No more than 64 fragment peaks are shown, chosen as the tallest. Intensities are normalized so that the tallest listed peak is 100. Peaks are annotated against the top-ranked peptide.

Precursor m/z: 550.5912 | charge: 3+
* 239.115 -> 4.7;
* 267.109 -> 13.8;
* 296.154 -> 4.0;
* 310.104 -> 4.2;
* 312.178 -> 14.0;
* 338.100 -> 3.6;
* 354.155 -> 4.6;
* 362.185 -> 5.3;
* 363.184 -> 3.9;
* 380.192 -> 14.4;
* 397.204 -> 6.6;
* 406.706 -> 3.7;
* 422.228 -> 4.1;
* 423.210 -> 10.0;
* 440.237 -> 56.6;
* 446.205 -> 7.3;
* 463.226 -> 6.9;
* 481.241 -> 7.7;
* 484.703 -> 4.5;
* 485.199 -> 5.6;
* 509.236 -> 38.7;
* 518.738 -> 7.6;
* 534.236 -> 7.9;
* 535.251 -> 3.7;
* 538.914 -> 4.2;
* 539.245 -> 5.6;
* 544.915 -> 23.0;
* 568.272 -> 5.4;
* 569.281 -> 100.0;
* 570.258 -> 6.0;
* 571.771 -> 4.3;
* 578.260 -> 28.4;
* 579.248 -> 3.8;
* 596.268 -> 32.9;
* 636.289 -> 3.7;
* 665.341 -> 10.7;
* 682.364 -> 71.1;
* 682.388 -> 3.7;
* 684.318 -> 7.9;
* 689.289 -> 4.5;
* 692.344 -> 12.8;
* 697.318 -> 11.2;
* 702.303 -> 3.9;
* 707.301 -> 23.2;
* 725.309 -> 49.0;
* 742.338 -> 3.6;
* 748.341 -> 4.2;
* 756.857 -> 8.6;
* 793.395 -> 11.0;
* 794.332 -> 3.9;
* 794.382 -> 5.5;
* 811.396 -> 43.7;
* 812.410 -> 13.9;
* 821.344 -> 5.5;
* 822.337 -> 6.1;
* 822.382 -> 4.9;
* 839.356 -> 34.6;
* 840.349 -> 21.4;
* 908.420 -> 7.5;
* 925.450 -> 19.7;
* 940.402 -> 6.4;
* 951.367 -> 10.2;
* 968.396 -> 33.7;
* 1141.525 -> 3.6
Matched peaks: 312.18 [y_2]; 440.24 [y_3]; 569.28 [y_4]; 682.36 [y_5]; 925.45 [y_7]; 463.23 [y_7(2+)]; 1141.53 [y_9]; 756.86 [y_12(2+)]; 267.11 [b_2]; 380.19 [b_3]; 509.24 [b_4]; 596.27 [b_5]; 725.31 [b_6]; 839.36 [b_7]; 968.40 [b_8]; 484.70 [b_8(2+)]; 422.23 [y_3-18]; 423.21 [y_3-17]; 665.34 [y_5-17]; 793.40 [y_6-18]; 794.38 [y_6-17]; 397.20 [y_6-18(2+)]; 908.42 [y_7-17]; 748.34 [y_12-17(2+)]; 362.19 [b_3-18]; 578.26 [b_5-18]; 707.30 [b_6-18]; 354.16 [b_6-18(2+)]; 821.34 [b_7-18]; 951.37 [b_8-17]; 239.12 [a_2]; 481.24 [a_4]; 568.27 [a_5]; 697.32 [a_6]; 940.40 [a_8]; 544.92 [precursor-17(3+)]
Suggested sequence: HELESENELEQHR
How sure: firm
Formula: C67H104N22O27
Precursor error: +4.6 ppm
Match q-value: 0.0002
Measured neutral mass: 1648.752 Da
Peptide ends: one end was not made by the enzyme
Residues the ladder does not order: H12-R13

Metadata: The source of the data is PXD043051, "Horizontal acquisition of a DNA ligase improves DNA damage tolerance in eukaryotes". Sample origin: Adineta vaga. Conditions of this sample: material: whole animal soluble protein extract. Proteolysis was carried out with trypsin. MS used: timsTOF Pro.